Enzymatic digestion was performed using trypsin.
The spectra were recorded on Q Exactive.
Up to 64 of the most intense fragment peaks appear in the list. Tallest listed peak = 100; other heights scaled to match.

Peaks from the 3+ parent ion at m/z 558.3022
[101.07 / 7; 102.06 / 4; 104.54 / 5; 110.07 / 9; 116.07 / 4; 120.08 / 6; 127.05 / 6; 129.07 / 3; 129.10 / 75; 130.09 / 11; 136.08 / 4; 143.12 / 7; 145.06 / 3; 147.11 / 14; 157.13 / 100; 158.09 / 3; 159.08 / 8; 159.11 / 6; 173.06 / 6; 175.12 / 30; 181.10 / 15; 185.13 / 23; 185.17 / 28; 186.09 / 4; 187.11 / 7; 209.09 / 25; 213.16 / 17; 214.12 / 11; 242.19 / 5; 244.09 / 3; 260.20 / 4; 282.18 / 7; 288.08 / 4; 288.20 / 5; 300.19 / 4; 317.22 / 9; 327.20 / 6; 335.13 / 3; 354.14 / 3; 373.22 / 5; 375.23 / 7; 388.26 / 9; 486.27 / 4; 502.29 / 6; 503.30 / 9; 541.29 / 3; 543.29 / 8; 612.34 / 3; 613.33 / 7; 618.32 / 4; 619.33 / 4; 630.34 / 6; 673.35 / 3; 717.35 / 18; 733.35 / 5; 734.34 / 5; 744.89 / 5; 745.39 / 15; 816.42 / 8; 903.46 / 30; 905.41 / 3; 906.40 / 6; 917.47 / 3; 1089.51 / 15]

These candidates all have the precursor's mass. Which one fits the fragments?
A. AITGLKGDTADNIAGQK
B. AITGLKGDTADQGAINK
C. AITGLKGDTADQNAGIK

C - AITGLKGDTADQNAGIK. The b and y ion matches total 7 for A, 8 for B and 12 for C.

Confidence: 99%
Peak annotations: 101.07 imm(Q); 129.10 y(1)-18; 130.09 y(1)-17; 147.11 y(1); 157.13 a(2); 159.11 y(3)(2+); 185.13 b(2); 242.19 y(2)-18; 260.20 y(2); 300.19 y(3)-17; 317.22 y(3); 388.26 y(4); 502.29 y(5); 613.33 y(6)-17; 744.89 y(15)(2+); 745.39 y(7); 816.42 y(8); 917.47 y(9); 1089.51 y(11)